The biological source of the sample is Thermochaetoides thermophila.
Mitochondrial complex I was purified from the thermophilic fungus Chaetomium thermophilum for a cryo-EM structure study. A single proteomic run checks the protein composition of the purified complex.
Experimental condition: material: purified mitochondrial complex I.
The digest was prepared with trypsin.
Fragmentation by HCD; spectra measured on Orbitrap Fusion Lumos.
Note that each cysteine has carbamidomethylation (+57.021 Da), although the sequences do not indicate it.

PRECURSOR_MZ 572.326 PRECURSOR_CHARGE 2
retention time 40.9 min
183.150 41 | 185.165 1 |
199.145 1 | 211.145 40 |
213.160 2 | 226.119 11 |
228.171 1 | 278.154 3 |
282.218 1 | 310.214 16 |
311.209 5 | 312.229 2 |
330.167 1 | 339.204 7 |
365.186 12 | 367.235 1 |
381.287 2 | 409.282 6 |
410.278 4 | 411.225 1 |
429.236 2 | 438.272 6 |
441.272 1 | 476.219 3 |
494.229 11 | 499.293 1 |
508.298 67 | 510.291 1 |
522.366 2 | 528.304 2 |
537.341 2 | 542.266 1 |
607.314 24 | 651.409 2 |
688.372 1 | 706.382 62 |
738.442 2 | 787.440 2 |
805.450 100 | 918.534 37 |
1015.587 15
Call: GAPLVVIESMK
Probability correct: 99%
Modified residues: none | Molecular formula: C51H90N12O15S | Calculated monoisotopic mass: 1142.6369 Da | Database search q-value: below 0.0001 | Protein: Acetyl-CoA hydrolase (CTHT_0015140, G0S1X1) | Neutral mass: 1142.637 Da | Residues the ladder does not order: G1-A2, M10-K11
Ions assigned: 183.150 PL-CO internal | 185.165 LV-CO internal | 199.145 VV internal | 211.145 PL internal | 213.160 LV internal | 226.119 b3 | 278.154 y2 | 310.214 PLV internal | 311.209 a4 | 312.229 LVV internal | 330.167 IES internal | 339.204 b4 | 365.186 y3 | 409.282 PLVV internal | 410.278 a5 | 429.236 VIES internal | 438.272 b5 | 441.272 VVIE internal | 476.219 y4-H2O | 494.229 y4 | 499.293 y9-H2O²⁺ | 508.298 y9²⁺ | 522.366 PLVVI internal | 537.341 b6 | 607.314 y5 | 651.409 PLVVIE internal | 688.372 y6-H2O | 706.382 y6 | 787.440 y7-H2O | 805.450 y7 | 918.534 y8 | 1015.587 y9